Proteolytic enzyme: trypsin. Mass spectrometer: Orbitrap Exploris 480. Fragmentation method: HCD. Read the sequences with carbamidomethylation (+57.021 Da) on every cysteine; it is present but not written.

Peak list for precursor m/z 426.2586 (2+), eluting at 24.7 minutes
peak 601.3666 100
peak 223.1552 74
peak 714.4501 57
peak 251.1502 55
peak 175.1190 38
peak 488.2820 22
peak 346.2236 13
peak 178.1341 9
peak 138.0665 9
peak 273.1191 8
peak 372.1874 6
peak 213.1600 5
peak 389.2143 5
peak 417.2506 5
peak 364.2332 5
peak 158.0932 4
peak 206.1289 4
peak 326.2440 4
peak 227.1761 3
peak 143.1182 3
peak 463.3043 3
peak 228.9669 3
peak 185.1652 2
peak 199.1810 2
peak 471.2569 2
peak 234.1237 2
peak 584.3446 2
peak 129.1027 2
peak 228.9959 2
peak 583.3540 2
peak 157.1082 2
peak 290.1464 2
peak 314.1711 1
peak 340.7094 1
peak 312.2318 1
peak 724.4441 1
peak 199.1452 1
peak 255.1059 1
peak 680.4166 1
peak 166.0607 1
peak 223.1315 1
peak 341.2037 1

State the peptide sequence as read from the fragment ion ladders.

From precursor m/z 426.2586 and charge 2+, the neutral mass comes to 850.503 Da.

Take water plus a proton (19.018) as the start and read the y series from the C-terminus:
y1 175.1190: +156.1012 = R
y2 290.1464: +115.0274 = D
y3 389.2143: +99.0679 = V
y4 488.2820: +99.0677 = V
y5 601.3666: +113.0846 = L/I
y6 714.4501: +113.0835 = L/I
Beyond the last y ion, up to the whole peptide (MH+): 137.06 = H

b-ion series, N-terminus onward, starting at 1.007 (a proton):
b2 251.1502: +250.1429 = a gap (could be H + L/I, in either order)
b3 364.2332: +113.0830 = L/I
b4 463.3043: +99.0711 = V
The whole peptide (MH+ - H2O) lies 370.20 above the last b ion, matching a gap (residues unknown)

The peptide assignment is HLIVVDR, for which the calculated mass is 850.502 Da. The ladders do not distinguish L from I.

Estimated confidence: almost certain
Fragment assignments:
m/z 175.1190: y1
m/z 290.1464: y2
m/z 389.2143: y3
m/z 488.2820: y4
m/z 601.3666: y5
m/z 714.4501: y6
m/z 251.1502: b2
m/z 364.2332: b3
m/z 463.3043: b4
m/z 157.1082: y1-H2O
m/z 158.0932: y1-NH3
m/z 273.1191: y2-NH3
m/z 372.1874: y3-NH3
m/z 471.2569: y4-NH3
m/z 583.3540: y5-H2O
m/z 584.3446: y5-NH3
m/z 346.2236: b3-H2O
m/z 223.1552: a2
m/z 417.2506: p-H2O++
m/z 185.1652: internal-IV-CO
m/z 199.1452: internal-VV
m/z 199.1810: internal-LI-CO
m/z 213.1600: internal-IV
m/z 227.1761: internal-LI
m/z 314.1711: internal-VVD
m/z 326.2440: internal-LIV